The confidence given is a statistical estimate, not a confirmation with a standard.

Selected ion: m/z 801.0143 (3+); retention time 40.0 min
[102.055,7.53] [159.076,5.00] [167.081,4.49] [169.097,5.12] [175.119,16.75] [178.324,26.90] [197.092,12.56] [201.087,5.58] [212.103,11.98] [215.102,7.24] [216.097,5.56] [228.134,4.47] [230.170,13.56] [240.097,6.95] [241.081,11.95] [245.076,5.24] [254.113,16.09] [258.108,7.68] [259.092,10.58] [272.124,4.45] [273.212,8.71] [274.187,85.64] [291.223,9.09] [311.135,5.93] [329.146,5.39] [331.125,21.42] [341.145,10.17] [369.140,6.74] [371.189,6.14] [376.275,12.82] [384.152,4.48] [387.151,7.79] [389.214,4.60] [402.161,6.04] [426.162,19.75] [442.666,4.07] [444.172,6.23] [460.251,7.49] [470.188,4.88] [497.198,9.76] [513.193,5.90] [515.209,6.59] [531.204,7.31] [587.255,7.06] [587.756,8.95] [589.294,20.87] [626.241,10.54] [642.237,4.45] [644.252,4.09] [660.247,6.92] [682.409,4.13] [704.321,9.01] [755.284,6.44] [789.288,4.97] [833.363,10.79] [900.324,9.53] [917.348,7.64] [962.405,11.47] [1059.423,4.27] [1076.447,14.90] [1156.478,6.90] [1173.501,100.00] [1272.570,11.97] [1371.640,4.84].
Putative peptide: (ac)-ATGGDAEEEQVVPNEEDEADVR
Match probability: 99%
Not ruled out: n/a
Mods: acetylation on the N-terminus
Molecular formula: C96H149N27O45
Matched intensity: 79%
Backbone bonds with an ion: 18 of 21
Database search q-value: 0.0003
Neutral mass: 2400.021 Da
Fragment assignments:
1173.501	y10+
274.187	y2+
331.125	int TGGD
589.294	y5+
426.162	b5-H2O+
175.119	y1+
254.113	b3-H2O+
1076.447	y9+
197.092	b2-H2O+
212.103	int PN
1272.570	y11+
241.081	int EE-H2O
962.405	y8+
833.363	y7+
259.092	int EE
626.241	b7-H2O+
341.145	int PNE
497.198	b6-H2O+
704.321	y6+
587.756	y10++ 13C
387.151	int EEQ
258.108	int EQ
102.055	imm(E)
460.251	y4+
215.102	b2+
587.255	y10++
240.097	int EQ-H2O
1156.478	y10-NH3+
369.140	int EEQ-H2O
515.209	b6+
755.284	b8-H2O+
444.172	b5+
311.135	b4-H2O+
201.087	int AE
216.097	int TGG
329.146	b4+
245.076	int ED
159.076	int TG
470.188	int PNEE
1371.640	y12+
389.214	y3+
228.134	int QV
272.124	b3+
1059.423	y9-NH3+
644.252	b7+

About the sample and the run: The sample was prepared from Mus musculus. Sample details: strain: C57BL/6J; material: quadriceps muscle; extract: TiO2 phosphopeptide enrichment (acetyl-lysine flow-through); sex: female; mixed groups: young, aged, aged + Corylin, pooled reference. The protein sample was treated with trypsin for digestion. Measured on Orbitrap Fusion Lumos.